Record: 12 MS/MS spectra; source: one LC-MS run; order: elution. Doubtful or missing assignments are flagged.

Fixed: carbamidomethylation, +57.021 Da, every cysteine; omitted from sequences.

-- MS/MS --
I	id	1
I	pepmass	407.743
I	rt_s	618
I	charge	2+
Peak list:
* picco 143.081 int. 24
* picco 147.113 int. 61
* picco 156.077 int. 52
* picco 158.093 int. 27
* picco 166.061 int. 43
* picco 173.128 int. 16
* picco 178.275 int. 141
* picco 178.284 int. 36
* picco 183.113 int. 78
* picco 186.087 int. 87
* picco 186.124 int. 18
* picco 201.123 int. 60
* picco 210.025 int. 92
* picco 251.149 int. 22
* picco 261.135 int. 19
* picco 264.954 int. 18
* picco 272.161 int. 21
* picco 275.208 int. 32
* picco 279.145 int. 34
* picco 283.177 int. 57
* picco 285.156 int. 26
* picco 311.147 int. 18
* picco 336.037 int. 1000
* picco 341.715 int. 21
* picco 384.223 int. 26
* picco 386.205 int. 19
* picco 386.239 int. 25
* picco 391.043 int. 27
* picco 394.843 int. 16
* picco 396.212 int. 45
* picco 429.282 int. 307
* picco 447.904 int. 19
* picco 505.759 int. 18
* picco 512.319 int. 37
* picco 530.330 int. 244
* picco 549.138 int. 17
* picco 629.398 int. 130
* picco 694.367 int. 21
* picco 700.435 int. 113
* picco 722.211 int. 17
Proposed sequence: [Carbamyl]-AAVTPGKK
Conf.: 0.85
Runners-up: none of these [0.15]
Observed mass: 813.471 Da
Matched peaks: y1 (147.113); a2 (158.093); b2 (186.087); int(AVT) (272.161); y2 (275.208); int(PGK) (283.177); b3 (285.156); y7-H2O++ (341.715); int(TPGK) (384.223); b4 (386.205); y4 (429.282); y5-H2O (512.319); y5 (530.330); y6 (629.398); y7 (700.435)

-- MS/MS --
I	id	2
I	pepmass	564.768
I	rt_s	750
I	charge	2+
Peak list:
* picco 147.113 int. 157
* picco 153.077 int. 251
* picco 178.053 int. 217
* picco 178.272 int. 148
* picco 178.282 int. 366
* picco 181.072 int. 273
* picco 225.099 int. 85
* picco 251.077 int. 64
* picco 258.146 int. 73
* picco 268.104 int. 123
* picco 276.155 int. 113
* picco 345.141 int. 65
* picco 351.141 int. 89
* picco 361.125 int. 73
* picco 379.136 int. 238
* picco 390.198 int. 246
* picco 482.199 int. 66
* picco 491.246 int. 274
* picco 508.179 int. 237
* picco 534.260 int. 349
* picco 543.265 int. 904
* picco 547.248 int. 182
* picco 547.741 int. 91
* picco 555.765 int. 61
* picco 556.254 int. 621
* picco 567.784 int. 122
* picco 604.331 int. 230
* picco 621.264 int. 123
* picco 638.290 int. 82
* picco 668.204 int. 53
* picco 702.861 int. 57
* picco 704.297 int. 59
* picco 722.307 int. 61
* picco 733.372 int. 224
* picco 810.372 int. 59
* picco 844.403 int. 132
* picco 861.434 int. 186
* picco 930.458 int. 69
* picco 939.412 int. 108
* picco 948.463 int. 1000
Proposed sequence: [Carbamyl]-HSQELTNEK
Conf.: 0.90
Runners-up: none close
Observed mass: 1127.521 Da
Matched peaks: y1 (147.113); a1 (153.077); b1 (181.072); y2-H2O (258.146); b2 (268.104); y2 (276.155); int(SQE) (345.141); b3-NH3 (379.136); y3 (390.198); y4 (491.246); b4-NH3 (508.179); prec-H2O++ (555.765); prec-NH3++ (556.254); y5 (604.331); b5-NH3 (621.264); b5 (638.290); b6-NH3 (722.307); y6 (733.372); y7-NH3 (844.403); y7 (861.434); y8-H2O (930.458); y8 (948.463)

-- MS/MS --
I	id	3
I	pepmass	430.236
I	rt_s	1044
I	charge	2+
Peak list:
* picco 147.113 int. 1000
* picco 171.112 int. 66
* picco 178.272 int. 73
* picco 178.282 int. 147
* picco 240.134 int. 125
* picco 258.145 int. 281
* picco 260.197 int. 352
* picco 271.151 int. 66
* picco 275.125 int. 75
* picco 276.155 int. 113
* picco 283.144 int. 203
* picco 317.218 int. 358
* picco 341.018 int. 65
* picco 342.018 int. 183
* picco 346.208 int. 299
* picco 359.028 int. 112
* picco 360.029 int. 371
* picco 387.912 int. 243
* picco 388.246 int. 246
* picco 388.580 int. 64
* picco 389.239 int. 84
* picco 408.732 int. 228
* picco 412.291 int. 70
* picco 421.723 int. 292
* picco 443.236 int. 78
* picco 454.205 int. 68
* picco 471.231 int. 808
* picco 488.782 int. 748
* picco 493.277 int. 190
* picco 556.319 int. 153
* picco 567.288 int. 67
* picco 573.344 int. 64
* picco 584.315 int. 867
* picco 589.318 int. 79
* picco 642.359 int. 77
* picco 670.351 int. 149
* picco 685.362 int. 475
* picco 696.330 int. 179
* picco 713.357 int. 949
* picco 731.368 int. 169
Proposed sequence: [Carbamyl]-ARAELEK
Conf.: 0.85
Runners-up: none of these [0.15]
Observed mass: 858.457 Da
Matched peaks: y1 (147.113); y2-H2O (258.145); b2 (271.151); y2 (276.155); y3 (389.239); prec-NH3++ (421.723); a4 (443.236); b4-NH3 (454.205); b4 (471.231); a5 (556.319); b5-NH3 (567.288); b5 (584.315); y5 (589.318); a6 (685.362); b6-NH3 (696.330); b6 (713.357)

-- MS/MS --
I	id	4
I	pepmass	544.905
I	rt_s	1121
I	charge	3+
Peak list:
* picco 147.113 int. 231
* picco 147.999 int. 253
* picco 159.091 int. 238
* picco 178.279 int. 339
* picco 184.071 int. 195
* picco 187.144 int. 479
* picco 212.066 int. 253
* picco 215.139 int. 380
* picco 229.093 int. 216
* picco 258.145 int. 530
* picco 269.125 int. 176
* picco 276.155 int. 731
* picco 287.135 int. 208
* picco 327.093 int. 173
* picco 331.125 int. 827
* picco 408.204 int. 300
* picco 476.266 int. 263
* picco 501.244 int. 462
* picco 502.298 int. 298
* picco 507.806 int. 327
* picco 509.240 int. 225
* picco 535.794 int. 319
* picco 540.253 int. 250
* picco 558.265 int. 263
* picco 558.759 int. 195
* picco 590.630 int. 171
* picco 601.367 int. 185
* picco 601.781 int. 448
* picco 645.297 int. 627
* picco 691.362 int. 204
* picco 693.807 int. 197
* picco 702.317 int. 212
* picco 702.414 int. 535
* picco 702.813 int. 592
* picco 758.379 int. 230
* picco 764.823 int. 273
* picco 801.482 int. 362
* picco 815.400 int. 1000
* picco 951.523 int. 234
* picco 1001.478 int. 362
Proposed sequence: NNN[Deamidated]SSNWGGGRPDEK
Conf.: 0.98
Runners-up: none close
Observed mass: 1631.693 Da
Matched peaks: y1 (147.113); immonium W (159.091); b2-NH3 (212.066); b2 (229.093); y2-H2O (258.145); y2 (276.155); b3-NH3 (327.093); y8++ (408.204); y9++ (501.244); y10++ (558.265); y11++ (601.781); y12++ (645.297); y13-H2O++ (693.807); y13++ (702.813); y7 (758.379); y8 (815.400); y9 (1001.478)

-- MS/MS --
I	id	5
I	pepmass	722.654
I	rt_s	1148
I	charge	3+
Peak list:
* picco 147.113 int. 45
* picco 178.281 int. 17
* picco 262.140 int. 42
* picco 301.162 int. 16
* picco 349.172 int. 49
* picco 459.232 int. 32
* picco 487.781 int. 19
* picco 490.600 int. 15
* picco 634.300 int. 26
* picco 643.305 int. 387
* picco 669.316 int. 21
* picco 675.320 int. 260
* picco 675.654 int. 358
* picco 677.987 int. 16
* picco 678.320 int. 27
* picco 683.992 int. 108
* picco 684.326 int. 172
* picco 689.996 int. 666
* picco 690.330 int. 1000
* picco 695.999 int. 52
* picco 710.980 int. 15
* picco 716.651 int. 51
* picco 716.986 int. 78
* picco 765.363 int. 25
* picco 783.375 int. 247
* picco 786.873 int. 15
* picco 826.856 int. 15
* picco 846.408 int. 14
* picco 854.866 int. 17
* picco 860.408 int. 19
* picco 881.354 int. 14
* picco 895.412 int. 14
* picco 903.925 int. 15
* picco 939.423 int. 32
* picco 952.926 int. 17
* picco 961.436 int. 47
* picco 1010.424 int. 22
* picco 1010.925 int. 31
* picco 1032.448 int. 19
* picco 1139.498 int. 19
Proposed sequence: GSRSAPGTS[Phospho]PRTSSSSSFSDK
Conf.: 0.85
Runners-up: none of these [0.15]
Observed mass: 2164.940 Da
Matched peaks: y1 (147.113); y2 (262.140); b3 (301.162); y3 (349.172); b5 (459.232); y12-H2O++ (634.300); y12++ (643.305); prec-H3PO4+++ (689.996); prec-H3PO4+++ isotope (690.330); prec-H2O+++ (716.651); prec-NH3+++ (716.986); b9-H3PO4 (783.375); b17-H3PO4++ (786.873); b17-H2O++ (826.856); b18-H3PO4++ (860.408); b9 (881.354); b19-H3PO4++ (903.925); b20-H3PO4++ (961.436); b20++ (1010.424); b20++ isotope (1010.925); y10 (1032.448)

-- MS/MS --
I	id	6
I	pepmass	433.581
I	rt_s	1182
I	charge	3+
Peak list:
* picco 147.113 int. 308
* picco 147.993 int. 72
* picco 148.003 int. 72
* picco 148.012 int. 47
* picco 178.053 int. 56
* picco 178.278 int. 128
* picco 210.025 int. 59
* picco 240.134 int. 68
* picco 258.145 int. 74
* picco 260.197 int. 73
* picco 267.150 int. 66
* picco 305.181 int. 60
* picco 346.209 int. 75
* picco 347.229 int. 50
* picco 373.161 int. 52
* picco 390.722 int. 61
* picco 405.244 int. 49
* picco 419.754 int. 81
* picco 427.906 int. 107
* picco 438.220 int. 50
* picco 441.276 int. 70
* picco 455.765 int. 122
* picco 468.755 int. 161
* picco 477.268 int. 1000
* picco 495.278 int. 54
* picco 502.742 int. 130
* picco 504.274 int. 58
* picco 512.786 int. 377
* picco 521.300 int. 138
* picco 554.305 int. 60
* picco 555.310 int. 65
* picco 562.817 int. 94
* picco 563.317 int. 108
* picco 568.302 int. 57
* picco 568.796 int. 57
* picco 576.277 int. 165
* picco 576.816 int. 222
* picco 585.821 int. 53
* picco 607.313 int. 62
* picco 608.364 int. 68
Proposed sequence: [Carbamyl]-RGRVLVNDAQK
Conf.: 0.30
Runners-up: none of these [0.70]
Observed mass: 1297.721 Da
Matched peaks: y1 (147.113); y2-NH3 (258.145); y3 (346.209); b7++ (419.754); prec-NH3+++ (427.906); b8-NH3++ (468.755); b8++ (477.268); b4-NH3 (495.278); b9-NH3++ (504.274); b9++ (512.786); b10-NH3++ (568.302); b10++ (576.816); b5-NH3 (608.364)

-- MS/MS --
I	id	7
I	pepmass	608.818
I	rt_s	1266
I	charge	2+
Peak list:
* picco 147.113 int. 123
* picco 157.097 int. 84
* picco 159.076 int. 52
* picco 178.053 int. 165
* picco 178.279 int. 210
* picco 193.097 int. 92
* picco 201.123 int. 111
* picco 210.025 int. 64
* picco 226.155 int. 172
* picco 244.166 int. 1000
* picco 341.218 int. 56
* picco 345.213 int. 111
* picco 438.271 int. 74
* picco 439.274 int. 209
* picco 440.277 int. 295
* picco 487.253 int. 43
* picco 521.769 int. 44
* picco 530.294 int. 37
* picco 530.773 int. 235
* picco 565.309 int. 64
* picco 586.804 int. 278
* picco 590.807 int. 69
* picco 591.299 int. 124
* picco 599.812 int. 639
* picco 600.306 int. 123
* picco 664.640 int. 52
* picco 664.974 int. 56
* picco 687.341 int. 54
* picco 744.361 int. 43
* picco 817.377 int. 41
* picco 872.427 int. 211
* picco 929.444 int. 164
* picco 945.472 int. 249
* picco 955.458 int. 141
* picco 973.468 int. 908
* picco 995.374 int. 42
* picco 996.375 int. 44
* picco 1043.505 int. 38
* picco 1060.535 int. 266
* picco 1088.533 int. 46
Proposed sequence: GVSTGREGQTPK
Conf.: 0.99
Runners-up: none close
Observed mass: 1215.621 Da
Matched peaks: y1 (147.113); b2 (157.097); int(TG) (159.076); y2-H2O (226.155); y2 (244.166); y3 (345.213); y9++ (487.253); y10-H2O++ (521.769); y5 (530.294); y10++ (530.773); prec-H2O++ (599.812); prec-NH3++ (600.306); b7 (687.341); b8 (744.361); b9 (872.427); a10 (945.472); b10-H2O (955.458); b10 (973.468); y10-NH3 (1043.505); y10 (1060.535)

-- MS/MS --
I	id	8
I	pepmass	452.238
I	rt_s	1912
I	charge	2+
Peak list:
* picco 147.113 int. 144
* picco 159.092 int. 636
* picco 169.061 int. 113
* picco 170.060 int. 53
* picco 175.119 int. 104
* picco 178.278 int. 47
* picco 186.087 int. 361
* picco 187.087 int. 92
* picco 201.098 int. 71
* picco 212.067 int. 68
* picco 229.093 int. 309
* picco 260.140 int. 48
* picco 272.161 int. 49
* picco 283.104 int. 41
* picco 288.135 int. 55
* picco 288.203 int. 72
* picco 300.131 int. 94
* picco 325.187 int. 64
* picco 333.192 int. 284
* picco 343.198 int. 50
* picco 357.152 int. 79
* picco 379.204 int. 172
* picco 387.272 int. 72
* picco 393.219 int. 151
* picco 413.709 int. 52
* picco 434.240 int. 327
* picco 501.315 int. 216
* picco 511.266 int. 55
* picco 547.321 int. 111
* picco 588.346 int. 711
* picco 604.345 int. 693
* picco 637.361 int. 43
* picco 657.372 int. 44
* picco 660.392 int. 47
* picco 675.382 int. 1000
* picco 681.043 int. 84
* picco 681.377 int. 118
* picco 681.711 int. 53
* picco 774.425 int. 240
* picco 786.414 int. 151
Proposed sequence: [Carbamyl]-GQAGLTWK
Conf.: 0.85
Runners-up: none of these [0.15]
Observed mass: 902.461 Da
Matched peaks: y1 (147.113); immonium W (159.092); a2 (201.098); b2-NH3 (212.067); b2 (229.093); int(TW-CO) (260.140); int(GLT) (272.161); b3-NH3 (283.104); int(TW) (288.135); b3 (300.131); y2 (333.192); int(AGLT) (343.198); b4 (357.152); y7-H2O++ (393.219); y3 (434.240); y4 (547.321); y5 (604.345); y6-H2O (657.372); y6 (675.382); y7-NH3 (786.414)

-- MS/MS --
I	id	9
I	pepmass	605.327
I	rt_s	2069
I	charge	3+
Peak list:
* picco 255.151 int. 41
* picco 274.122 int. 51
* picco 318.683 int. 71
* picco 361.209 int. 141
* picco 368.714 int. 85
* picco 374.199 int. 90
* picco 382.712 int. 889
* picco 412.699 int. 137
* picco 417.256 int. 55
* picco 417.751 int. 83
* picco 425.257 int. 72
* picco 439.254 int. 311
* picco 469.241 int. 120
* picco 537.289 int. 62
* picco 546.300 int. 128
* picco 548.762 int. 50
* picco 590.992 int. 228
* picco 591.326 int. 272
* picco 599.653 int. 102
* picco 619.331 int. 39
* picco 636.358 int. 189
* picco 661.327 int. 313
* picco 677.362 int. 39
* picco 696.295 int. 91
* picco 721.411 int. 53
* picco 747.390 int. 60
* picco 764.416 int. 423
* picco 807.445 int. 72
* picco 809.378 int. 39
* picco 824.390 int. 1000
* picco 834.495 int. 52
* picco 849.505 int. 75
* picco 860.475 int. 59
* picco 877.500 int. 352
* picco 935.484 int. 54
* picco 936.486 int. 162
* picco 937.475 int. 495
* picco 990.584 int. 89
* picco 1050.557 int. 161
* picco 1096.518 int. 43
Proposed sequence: [Carbamyl]-HRSIVQIIYDENRK
Conf.: 0.55
Runners-up: none of these [0.45]
Observed mass: 1812.959 Da
Matched peaks: b5++ (318.683); b6-NH3++ (374.199); b6++ (382.712); y6++ (412.699); y3 (417.256); b7++ (439.254); y7++ (469.241); b4 (537.289); y4 (546.300); prec-NH3+++ (599.653); b5-NH3 (619.331); b5 (636.358); y5 (661.327); b6-NH3 (747.390); b6 (764.416); y6 (824.390); a7 (849.505); b7-NH3 (860.475); b7 (877.500); y7 (937.475); b8 (990.584); y8 (1050.557)

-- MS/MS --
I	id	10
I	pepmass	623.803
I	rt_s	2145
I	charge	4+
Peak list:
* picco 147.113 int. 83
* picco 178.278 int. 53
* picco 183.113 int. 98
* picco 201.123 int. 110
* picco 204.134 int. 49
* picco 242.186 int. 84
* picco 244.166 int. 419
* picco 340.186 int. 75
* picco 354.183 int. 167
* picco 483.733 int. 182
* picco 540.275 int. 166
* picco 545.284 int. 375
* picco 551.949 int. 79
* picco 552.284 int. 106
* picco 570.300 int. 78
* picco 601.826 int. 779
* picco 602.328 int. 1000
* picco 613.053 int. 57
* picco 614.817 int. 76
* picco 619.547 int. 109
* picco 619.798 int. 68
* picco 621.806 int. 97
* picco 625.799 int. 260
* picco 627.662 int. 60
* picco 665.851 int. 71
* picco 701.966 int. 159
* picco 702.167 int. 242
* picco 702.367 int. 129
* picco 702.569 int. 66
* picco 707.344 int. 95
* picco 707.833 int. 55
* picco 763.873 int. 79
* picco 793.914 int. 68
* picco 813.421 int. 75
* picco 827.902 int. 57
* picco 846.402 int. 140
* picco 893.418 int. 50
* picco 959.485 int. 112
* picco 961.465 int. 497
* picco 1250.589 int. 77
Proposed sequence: unknown
Observed mass: 2491.183 Da

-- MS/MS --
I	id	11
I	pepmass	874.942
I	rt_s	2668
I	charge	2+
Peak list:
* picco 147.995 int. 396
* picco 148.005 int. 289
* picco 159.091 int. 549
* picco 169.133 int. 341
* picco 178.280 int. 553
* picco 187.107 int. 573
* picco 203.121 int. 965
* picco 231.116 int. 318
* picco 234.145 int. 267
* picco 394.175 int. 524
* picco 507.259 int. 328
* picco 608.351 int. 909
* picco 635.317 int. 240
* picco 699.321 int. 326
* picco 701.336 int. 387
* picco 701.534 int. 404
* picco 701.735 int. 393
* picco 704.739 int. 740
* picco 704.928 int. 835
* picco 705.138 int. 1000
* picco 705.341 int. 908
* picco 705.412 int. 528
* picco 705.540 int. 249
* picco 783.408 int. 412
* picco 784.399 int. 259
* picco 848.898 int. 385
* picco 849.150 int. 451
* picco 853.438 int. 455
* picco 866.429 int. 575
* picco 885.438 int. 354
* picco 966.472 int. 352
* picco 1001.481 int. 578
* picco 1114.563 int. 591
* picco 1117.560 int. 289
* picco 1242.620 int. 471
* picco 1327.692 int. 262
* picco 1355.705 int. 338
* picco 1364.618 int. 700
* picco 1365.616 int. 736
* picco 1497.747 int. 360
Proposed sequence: [Carbamyl]-INRQLDSMIQLCSK
Conf.: 0.30
Runners-up: none of these [0.70]
Observed mass: 1747.869 Da
Matched peaks: y2 (234.145); y3 (394.175); y4 (507.259); y5 (635.317); b6 (783.408); prec-NH3++ (866.429); y8 (966.472); b8 (1001.481); b9 (1114.563); b10 (1242.620); b11 (1355.705)

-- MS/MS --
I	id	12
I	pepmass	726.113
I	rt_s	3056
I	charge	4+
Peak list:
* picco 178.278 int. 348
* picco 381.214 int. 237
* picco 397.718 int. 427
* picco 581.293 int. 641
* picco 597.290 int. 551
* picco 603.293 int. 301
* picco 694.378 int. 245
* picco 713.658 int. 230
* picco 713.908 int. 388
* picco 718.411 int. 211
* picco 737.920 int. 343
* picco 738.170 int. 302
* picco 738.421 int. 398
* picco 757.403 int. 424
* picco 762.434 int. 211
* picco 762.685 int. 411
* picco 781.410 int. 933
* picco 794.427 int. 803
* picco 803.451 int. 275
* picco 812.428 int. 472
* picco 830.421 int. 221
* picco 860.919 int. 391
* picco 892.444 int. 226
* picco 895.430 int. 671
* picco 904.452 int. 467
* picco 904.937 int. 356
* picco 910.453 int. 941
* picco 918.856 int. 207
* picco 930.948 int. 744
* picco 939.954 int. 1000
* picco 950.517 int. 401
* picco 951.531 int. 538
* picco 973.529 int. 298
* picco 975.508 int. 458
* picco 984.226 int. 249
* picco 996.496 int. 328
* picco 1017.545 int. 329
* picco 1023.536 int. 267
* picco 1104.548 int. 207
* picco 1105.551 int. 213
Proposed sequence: not identified
Observed mass: 2900.423 Da

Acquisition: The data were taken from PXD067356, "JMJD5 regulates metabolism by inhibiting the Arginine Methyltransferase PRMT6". Organisms in this study: Homo sapiens and Mus musculus. Sample details: genotype: JMJD5 catalytically dead mutant. Protease: trypsin. Spectra were recorded on Orbitrap Fusion Lumos using HCD fragmentation.